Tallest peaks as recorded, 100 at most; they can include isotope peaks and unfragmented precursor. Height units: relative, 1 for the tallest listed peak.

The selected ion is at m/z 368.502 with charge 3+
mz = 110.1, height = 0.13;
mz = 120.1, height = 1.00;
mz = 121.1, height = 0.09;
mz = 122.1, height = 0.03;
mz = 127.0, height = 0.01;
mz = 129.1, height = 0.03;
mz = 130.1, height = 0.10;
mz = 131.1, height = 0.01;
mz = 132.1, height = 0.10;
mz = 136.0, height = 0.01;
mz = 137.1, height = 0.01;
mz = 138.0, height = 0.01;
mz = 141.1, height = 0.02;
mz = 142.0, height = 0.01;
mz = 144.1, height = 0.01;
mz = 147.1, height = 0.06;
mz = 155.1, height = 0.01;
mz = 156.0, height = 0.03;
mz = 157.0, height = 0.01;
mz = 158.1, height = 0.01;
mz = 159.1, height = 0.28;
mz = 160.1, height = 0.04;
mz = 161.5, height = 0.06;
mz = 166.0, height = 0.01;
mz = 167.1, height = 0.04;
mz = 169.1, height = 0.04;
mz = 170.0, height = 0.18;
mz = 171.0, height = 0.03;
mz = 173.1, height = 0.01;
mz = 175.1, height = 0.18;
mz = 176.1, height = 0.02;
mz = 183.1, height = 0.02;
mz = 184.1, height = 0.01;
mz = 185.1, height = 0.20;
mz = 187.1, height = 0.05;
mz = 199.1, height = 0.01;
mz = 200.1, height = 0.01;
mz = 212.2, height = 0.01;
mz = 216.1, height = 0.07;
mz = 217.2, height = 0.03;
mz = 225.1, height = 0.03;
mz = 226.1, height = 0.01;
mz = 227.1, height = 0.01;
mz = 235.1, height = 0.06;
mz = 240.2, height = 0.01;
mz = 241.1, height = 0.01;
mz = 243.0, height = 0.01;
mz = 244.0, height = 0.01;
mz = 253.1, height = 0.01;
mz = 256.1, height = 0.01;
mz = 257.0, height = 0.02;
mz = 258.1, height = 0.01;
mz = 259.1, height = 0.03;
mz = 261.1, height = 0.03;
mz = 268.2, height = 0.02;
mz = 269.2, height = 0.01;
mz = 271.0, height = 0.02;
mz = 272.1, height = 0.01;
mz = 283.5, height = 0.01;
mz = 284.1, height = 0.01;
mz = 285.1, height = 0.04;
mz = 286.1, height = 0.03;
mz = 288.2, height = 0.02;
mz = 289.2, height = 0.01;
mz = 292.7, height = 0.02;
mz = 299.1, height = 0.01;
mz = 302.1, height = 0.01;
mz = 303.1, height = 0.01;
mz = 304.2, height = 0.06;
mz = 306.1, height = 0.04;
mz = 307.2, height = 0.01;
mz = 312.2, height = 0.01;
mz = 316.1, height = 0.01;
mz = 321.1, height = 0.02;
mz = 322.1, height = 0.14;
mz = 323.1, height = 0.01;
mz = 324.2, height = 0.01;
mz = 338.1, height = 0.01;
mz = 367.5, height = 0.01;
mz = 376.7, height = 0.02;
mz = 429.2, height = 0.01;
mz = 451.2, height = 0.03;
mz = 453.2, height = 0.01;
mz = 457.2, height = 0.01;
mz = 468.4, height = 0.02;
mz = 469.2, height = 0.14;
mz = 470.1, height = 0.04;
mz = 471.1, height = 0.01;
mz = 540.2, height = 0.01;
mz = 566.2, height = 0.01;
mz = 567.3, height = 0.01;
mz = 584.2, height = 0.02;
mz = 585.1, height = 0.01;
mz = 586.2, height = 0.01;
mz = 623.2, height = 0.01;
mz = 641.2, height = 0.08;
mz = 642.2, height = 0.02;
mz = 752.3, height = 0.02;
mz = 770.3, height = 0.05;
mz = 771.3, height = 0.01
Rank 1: FWEGDFHR[Label:13C(6)15N(4)] [very high]
Protein match: Cysteine--tRNA ligase, cytoplasmic (CARS1, P49589)
Location: 218-225
Species: Homo sapiens
Observed mass: 1102.484 Da
Residues the ladder does not order: F1-W2, G4-D5
Fragment assignments: Imm-H = 110.1, Imm-F = 120.1, Imm-W = 159.1, y2^2 = 161.5, y1-H2O = 167.1, y1 = 185.1, y3^2 = 235.1, y2-H2O = 304.2, a2 = 306.1, y5^2 = 321.1, y2 = 322.1, y3 = 469.2, y3 M+1 = 470.1, y5 = 641.2, y5 M+1 = 642.2, y6 = 770.3, y6 M+1 = 771.3

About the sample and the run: The sample was taken from Homo sapiens. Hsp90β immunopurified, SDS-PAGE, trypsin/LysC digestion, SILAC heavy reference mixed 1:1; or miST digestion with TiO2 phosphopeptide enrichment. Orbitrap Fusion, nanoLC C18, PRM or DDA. Data acquired on Orbitrap Fusion. Low-resolution MS/MS; allow 0.5 m/z on fragment masses.